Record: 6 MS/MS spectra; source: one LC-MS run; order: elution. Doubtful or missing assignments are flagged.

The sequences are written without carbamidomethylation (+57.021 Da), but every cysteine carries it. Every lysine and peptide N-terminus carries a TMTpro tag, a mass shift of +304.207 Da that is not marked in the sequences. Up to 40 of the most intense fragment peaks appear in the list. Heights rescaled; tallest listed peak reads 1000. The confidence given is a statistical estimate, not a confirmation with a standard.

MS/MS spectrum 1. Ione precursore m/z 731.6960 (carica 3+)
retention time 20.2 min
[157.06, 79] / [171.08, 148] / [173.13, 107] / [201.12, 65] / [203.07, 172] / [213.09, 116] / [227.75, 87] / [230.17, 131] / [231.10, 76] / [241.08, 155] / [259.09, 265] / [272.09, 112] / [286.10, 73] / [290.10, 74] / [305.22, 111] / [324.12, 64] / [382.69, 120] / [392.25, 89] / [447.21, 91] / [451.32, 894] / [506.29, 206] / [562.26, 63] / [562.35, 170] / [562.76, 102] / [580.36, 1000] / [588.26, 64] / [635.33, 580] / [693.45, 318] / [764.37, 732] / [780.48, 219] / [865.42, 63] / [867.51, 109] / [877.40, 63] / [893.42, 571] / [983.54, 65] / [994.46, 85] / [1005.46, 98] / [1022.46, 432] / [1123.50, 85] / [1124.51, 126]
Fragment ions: 173.13 [internal-SL-CO]; 201.12 [internal-SL]; 203.07 [internal-SD]; 213.09 [internal-ET-H2O]; 231.10 [internal-ET]; 241.08 [internal-EE-H2O]; 259.09 [internal-EE]; 272.09 [internal-SDS-H2O]; 290.10 [internal-SDS]; 305.22 [intact tag]; 392.25 [b1+]; 451.32 [y1+]; 506.29 [b2+]; 562.35 [y2-H2O+]; 580.36 [y2+]; 635.33 [b3+]; 693.45 [y3+]; 764.37 [b4+]; 780.48 [y4+]; 865.42 [a5+]; 867.51 [y5+]; 893.42 [b5+]; 994.46 [a6+]; 1022.46 [b6+]; 1123.50 [b7+]; 1124.51 [b7+ iso1]
Peptide call: SNEEEETSDSSLEK picked at isotope +1 - 0.99

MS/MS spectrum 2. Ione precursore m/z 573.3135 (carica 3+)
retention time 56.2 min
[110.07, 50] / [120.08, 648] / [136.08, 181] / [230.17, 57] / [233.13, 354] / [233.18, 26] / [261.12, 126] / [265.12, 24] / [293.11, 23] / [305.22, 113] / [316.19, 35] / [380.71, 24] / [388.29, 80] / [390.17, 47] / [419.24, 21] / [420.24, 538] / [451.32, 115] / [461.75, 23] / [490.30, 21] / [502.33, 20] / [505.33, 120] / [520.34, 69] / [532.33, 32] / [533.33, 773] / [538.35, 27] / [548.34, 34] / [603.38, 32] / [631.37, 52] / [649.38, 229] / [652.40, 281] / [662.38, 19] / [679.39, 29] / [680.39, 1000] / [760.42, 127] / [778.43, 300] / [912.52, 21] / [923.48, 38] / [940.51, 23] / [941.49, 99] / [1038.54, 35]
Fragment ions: 120.08 [imm F]; 136.08 [imm Y]; 233.13 [internal-PY-CO]; 261.12 [internal-PY]; 265.12 [internal-YE-CO]; 293.11 [internal-YE]; 305.22 [intact tag]; 316.19 [y3-H2O++]; 380.71 [y4-H2O++]; 390.17 [internal-PYE]; 420.24 [b1+]; 451.32 [y1+]; 502.33 [y2-H2O+]; 505.33 [a2+]; 520.34 [y2+]; 533.33 [b2+]; 631.37 [y3-H2O+]; 649.38 [y3+]; 652.40 [a3+]; 662.38 [b3-H2O+]; 680.39 [b3+]; 760.42 [y4-H2O+]; 778.43 [y4+]; 912.52 [a5+]; 923.48 [y5-H2O+]; 940.51 [b5+]; 941.49 [y5+]; 1038.54 [y6+]
Peptide call: DLFPYEES[-18.0106]K - 0.80; DLFPYEE[-18.0106]SK - 0.10

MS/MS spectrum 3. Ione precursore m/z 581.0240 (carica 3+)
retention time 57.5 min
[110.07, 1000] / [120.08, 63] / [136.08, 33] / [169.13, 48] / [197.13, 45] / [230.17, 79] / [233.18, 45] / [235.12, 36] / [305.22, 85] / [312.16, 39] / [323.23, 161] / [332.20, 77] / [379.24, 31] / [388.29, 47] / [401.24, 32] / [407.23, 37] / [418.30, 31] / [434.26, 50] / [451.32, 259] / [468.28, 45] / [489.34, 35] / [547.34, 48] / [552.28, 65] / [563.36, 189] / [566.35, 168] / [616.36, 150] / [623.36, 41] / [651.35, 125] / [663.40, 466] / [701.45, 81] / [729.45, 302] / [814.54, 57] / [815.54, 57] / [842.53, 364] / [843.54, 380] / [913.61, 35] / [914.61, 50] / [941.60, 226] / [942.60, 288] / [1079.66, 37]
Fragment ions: 110.07 [imm H]; 235.12 [internal-HP]; 305.22 [intact tag]; 332.20 [y3++]; 451.32 [y1+]; 563.36 [y7++]; 566.35 [y2+]; 616.36 [b3+]; 663.40 [y3+]; 701.45 [a4+]; 729.45 [b4+]; 814.54 [a5+]; 815.54 [a5+ iso1]; 842.53 [b5+]; 843.54 [b5+ iso1]; 913.61 [a6+]; 941.60 [b6+]
Peptide call: Q[-17.0265]LSILVHPDK - 0.70

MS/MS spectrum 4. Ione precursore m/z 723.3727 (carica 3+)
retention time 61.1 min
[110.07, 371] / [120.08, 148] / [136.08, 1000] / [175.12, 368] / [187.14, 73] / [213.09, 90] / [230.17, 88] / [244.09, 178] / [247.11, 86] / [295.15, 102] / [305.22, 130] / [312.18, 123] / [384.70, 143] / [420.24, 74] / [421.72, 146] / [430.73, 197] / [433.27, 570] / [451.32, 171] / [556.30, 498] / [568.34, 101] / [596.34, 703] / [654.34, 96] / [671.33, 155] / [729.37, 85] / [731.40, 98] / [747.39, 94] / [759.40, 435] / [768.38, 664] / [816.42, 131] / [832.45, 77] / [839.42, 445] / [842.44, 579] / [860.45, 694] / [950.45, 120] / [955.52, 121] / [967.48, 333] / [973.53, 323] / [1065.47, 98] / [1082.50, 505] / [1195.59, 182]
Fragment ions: 110.07 [imm H]; 136.08 [imm Y]; 175.12 [y1+]; 213.09 [internal-PD]; 244.09 [internal-N[+0.9840]Q]; 295.15 [y2-NH3+]; 305.22 [intact tag]; 312.18 [y2+]; 384.70 [y6++]; 433.27 [b1+]; 556.30 [y4+]; 568.34 [a2+]; 596.34 [b2+]; 671.33 [y5+]; 731.40 [a3+]; 759.40 [b3+]; 768.38 [y6+]; 832.45 [a4+]; 839.42 [y7+]; 842.44 [b4-H2O+]; 860.45 [b4+]; 950.45 [y8-NH3+]; 955.52 [b5-H2O+]; 967.48 [y8+]; 973.53 [b5+]; 1065.47 [y9-NH3+]; 1082.50 [y9+]; 1195.59 [y10+]
Peptide call: QYYTLLN[+0.9840]QAPDMLHR - 0.98

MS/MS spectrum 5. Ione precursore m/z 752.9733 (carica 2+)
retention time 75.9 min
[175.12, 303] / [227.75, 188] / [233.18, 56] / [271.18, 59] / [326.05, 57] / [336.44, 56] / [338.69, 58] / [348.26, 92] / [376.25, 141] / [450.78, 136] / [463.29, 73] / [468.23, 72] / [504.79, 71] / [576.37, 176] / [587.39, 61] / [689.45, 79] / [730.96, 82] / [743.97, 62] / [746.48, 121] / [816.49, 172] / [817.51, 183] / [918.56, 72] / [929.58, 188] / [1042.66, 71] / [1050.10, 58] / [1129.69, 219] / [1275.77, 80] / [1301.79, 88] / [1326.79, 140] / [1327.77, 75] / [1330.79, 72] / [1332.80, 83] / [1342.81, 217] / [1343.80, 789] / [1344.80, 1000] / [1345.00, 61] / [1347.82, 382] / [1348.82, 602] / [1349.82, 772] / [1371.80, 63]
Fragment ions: 175.12 [y1+]; 271.18 [y2-NH3+]; 348.26 [a1+]; 376.25 [b1+]; 463.29 [b2+]; 576.37 [b3+]; 587.39 [y5+]; 689.45 [b4+]; 743.97 [parent-H2O++]; 746.48 [b5+]; 816.49 [y8+]; 817.51 [b6+]; 918.56 [b7+]; 929.58 [y9+]; 1042.66 [y10+]; 1129.69 [y11+]
Peptide call: ASLLGATVTVLR - 0.99

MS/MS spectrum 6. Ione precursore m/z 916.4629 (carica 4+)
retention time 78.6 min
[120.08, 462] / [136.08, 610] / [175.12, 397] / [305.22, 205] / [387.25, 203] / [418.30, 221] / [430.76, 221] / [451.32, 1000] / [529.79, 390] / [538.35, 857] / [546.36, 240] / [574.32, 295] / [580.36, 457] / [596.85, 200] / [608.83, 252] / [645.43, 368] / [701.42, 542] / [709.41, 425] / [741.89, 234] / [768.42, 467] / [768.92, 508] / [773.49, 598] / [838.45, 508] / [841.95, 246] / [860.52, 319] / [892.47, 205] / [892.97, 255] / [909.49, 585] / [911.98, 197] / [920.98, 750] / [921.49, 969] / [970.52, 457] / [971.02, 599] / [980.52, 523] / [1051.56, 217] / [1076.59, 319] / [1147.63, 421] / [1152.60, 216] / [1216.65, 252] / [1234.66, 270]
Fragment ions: 120.08 [imm F]; 136.08 [imm Y]; 305.22 [intact tag]; 451.32 [y1+]; 538.35 [y2+]; 596.85 [b4++]; 701.42 [y3+]; 768.42 [b7++]; 768.92 [b7++ iso1]; 841.95 [b8++]; 892.47 [b9++]; 892.97 [b9++ iso1]; 911.98 [b10-H2O++]; 920.98 [b10++]; 921.49 [b10++ iso1]; 970.52 [b11++]; 971.02 [b11++ iso1]
Peptide call: YKYEVEDFTGVYEEVDEEQYSK picked at isotope +1 - 0.90

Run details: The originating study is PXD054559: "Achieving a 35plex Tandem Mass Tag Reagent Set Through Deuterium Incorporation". Sample: Homo sapiens. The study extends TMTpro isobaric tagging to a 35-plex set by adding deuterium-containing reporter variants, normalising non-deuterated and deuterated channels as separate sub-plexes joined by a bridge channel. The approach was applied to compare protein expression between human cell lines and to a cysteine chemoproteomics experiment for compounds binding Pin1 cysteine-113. Sample details: material: cells. The proteins had been digested by trypsin. The method of fragmentation was HCD.